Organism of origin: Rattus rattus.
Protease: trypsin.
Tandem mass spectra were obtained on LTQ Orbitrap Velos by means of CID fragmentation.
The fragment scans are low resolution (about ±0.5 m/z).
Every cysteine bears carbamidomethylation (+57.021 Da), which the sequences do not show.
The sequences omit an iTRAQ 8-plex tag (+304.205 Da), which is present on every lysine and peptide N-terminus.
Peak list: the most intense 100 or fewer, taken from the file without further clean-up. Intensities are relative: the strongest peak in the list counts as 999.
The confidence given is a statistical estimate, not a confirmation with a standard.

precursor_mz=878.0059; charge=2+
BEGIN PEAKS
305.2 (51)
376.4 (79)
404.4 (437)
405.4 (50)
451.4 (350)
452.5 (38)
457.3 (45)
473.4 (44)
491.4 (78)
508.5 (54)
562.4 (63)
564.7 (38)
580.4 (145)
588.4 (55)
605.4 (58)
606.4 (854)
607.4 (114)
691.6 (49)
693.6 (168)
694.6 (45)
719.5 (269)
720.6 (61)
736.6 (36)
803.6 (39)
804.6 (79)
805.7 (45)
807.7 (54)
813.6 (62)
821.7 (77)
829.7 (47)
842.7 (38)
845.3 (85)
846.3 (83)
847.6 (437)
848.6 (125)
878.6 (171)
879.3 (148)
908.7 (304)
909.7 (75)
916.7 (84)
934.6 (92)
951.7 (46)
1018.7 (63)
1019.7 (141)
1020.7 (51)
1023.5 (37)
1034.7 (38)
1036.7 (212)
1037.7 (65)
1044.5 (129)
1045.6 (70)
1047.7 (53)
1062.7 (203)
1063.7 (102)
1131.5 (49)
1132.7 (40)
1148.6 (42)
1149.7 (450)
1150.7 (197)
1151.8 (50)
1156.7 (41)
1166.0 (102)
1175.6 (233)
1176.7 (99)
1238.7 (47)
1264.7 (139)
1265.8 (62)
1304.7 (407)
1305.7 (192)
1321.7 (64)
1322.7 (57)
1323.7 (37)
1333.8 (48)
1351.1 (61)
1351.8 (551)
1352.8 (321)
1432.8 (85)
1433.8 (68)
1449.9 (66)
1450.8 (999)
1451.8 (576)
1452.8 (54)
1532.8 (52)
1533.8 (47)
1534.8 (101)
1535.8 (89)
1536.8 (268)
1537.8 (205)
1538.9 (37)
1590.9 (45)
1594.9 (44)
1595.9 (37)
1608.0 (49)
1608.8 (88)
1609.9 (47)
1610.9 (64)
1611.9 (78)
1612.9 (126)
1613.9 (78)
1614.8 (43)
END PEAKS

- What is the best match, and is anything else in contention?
  VSDIQSQLEK, 99%

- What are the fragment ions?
  y(1) = 451.4, y(2) = 580.4, y(3) = 693.6, y(4) = 821.7, y(5) = 908.7, y(6) = 1036.7, y(7) = 1149.7, y(8) = 1264.7, y(9) = 1351.8, b(1) = 404.4, b(2) = 491.4, b(3) = 606.4, b(4) = 719.5, b(5) = 847.6, b(6) = 934.6, b(7) = 1062.7, b(8) = 1175.6, b(9) = 1304.7, y(2)-H2O = 562.4, y(4)-H2O = 803.6, y(4)-NH3 = 804.6, y(6)-H2O = 1018.7, y(6)-NH3 = 1019.7, y(9)-H2O = 1333.8, b(2)-H2O = 473.4, b(3)-H2O = 588.4, b(6)-H2O = 916.7, b(7)-H2O = 1044.5, a(1) = 376.4, a(4) = 691.6, b(1) M+1 = 405.4, y(1) M+1 = 452.5, b(3) M+1 = 607.4, y(3) M+1 = 694.6, b(4) M+1 = 720.6, y(4)-NH3 M+1 = 805.7, b(5) M+1 = 848.6, y(5) M+1 = 909.7, y(6)-NH3 M+1 = 1020.7, y(6) M+1 = 1037.7, b(7) M+1 = 1063.7, y(7) M+1 = 1150.7, b(8) M+1 = 1176.7, y(8) M+1 = 1265.8, b(9) M+1 = 1305.7, y(9) M+1 = 1352.8

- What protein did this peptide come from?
  ATP-dependent RNA helicase (Ddx18, Q5XHY0, Rattus norvegicus), residues 562 to 571.

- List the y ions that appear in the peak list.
  y1, y2, y3, y4, y5, y6, y7, y8 and y9.

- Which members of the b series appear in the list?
  b1, b2, b3, b4, b5, b6, b7, b8 and b9.